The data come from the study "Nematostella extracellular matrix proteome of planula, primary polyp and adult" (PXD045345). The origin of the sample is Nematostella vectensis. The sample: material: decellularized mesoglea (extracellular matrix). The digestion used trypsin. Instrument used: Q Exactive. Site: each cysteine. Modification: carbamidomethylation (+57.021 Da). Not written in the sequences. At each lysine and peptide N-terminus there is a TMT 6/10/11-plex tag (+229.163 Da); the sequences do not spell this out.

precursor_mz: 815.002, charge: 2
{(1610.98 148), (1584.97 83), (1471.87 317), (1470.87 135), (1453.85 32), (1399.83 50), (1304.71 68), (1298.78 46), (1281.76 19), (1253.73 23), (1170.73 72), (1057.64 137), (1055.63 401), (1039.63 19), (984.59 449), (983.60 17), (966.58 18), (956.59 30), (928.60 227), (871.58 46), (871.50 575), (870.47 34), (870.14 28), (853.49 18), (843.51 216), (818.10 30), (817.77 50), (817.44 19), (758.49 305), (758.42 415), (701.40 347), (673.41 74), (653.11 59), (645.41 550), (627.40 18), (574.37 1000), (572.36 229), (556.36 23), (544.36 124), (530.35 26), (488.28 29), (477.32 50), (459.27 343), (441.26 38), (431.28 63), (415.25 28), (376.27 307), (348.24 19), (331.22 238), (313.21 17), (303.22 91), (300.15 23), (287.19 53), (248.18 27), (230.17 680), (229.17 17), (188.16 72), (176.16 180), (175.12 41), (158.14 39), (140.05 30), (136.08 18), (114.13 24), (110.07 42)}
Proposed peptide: TQLEGIIAPTK (99%)
Modifications: only the fixed ones | Monoisotopic mass: 1627.9915 Da | Share of listed intensity explained: 81% | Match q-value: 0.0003 | Source protein: 33 kDa inner dynein arm light chain, axonemal (NEMVEDRAFT_v1g234328, A7RQ98) | Measured neutral mass: 1627.989 Da
Matched peaks: 230.17 tag ion, 300.15 int LEG, 303.22 a(1), 331.22 b(1), 376.27 y(1), 431.28 a(2), 441.26 b(2)-H2O, 459.27 b(2), 477.32 y(2), 544.36 a(3), 556.36 y(3)-H2O, 572.36 b(3), 574.37 y(3), 627.40 y(4)-H2O, 645.41 y(4), 673.41 a(4), 701.40 b(4), 758.42 b(5), 758.49 y(5), 843.51 a(6), 853.49 b(6)-H2O, 871.50 b(6), 871.58 y(6), 928.60 y(7), 956.59 a(7), 966.58 b(7)-H2O, 984.59 b(7), 1039.63 y(8)-H2O, 1055.63 b(8), 1057.64 y(8), 1170.73 y(9), 1253.73 b(10), 1281.76 y(10)-NH3, 1298.78 y(10)